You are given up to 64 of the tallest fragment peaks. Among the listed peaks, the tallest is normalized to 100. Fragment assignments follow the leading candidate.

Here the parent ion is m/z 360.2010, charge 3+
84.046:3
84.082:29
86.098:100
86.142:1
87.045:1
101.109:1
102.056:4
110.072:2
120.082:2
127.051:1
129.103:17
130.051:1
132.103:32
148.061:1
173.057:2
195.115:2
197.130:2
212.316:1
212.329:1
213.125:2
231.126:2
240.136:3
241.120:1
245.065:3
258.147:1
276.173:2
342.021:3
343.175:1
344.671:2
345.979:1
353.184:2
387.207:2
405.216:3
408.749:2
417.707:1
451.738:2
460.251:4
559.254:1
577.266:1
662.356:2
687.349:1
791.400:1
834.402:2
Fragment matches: 86.10 immonium L/I; 132.10 y1; 84.08 immonium K-NH3; 102.06 immonium E; 405.22 b3; 240.14 b2-H2O; 84.05 immonium E-H2O; 120.08 immonium F; 353.18 b6^2+; 834.40 b7; 173.06 int(GD); 344.67 b6-NH3^2+; 276.17 int(FK); 387.21 b3-H2O; 241.12 b2-NH3; 101.11 a1; 417.71 b7^2+; 258.15 b2; 687.35 b6-H2O
Likeliest peptide: KEFKGDEIL [99%]
Calculated monoisotopic mass: 1077.5706 Da
Error: +9.8 ppm
Intensity explained: 77%
Bond coverage: 5 of 8
Protein match: RING-type E3 ubiquitin-protein ligase PPIL2 (PPIL2, Q13356)
Organism: Homo sapiens
Neutral mass: 1077.581 Da

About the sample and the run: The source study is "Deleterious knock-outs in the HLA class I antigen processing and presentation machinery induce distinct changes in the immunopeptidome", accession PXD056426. The sample was sourced from Homo sapiens. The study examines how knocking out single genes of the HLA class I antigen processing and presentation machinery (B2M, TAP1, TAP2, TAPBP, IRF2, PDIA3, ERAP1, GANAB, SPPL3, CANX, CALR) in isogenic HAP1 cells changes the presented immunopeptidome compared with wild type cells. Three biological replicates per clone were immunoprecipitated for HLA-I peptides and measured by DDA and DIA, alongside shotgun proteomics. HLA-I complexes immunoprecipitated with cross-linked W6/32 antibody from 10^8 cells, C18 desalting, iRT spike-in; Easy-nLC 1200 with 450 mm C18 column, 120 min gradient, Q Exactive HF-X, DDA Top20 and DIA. Sample conditions: strain: HAP1; material: cultured cells; extract: HLA class I immunopeptides (W6/32 immunoprecipitation). Sample preparation did not include digestion with a protease. The fragmentation method was HCD.